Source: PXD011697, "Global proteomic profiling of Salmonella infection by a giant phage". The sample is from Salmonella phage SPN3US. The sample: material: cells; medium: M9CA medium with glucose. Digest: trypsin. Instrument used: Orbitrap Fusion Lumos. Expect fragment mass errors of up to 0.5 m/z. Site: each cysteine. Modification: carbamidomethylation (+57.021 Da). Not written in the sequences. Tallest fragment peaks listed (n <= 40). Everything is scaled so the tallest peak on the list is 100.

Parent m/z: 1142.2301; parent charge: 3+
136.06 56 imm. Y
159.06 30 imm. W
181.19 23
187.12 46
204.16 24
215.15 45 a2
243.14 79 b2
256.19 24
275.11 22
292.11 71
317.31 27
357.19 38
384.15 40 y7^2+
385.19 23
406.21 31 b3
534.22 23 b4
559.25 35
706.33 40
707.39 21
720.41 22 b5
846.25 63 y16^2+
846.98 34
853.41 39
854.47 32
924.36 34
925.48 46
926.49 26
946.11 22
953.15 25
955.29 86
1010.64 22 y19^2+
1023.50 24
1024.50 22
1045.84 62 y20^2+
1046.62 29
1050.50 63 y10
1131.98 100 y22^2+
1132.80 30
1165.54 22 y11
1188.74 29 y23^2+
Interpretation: LEYQWTNNIGDANTIGTRPDN[Deamidated]GLLSVGVSYR
Conf.: 0.85
Molecular formula: C149H230N42O51
Precursor mass error: -0.3 ppm
Explained intensity: 45%
Bond coverage: 12 of 30
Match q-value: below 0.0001
Residues the ladder does not order: L1-E2, T6-N8, G10-D11, N13-I15, G16-D20, G22-L24, S25-R31